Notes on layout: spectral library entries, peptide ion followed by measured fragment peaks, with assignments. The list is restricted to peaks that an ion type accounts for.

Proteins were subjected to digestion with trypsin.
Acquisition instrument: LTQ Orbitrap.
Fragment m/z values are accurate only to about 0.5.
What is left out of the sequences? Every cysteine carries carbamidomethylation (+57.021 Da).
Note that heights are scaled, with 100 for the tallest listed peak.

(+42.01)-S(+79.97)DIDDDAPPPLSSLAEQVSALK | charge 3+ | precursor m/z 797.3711
227.07/6 (b2-H3PO4),
331.44/25 (y3),
418.39/20 (y4),
455.24/18 (b4-H3PO4),
581.21/9 (b11-H3PO4^2),
645.36/13 (y6),
845.53/26 (y8),
853.33/15 (b8-H3PO4 or y17-H2O^2),
854.22/100 (b7),
855.12/7 (b7 M+1),
862.05/17 (y17^2),
873.66/28 (b16^2),
919.52/49 (y18^2),
977.00/34 (y19^2),
981.35/56 (b19-H3PO4^2),
987.21/15 (b18^2),
1017.12/30 (b20-H3PO4^2),
1021.47/11 (b19-H2O^2),
1045.42/14 (y10),
1073.97/13 (b21-H3PO4^2),
1091.29/7 (y21^2),
1122.44/32 (b21^2),
1342.85/13 (y13),
1440.10/7 (y14)
P(correct): 0.99

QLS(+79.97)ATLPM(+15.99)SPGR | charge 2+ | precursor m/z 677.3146
416.42/5 (y4),
483.26/1 (b5-H3PO4),
546.32/7 (y5-NH3),
660.24/100 (y6),
661.31/3 (y6 M+1),
668.53/39 (parent-H2O^2),
694.39/2 (b6),
773.48/10 (y7),
874.47/4 (y8),
875.58/2 (y8 M+1),
1112.58/3 (y10)
P(correct): 0.99

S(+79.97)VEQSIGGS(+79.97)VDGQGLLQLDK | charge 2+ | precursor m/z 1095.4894
375.36/23 (y3),
616.46/33 (y5),
724.39/47 (b6),
786.49/48 (y7),
962.50/23 (y18^2),
1202.48/18 (b11-NH3),
1219.55/33 (b11),
1368.87/50 (y14-H3PO4),
1409.72/31 (y13),
1448.83/15 (y14-H2O),
1466.71/100 (y14),
1579.73/29 (y15),
1666.84/75 (y16)
P(correct): 0.98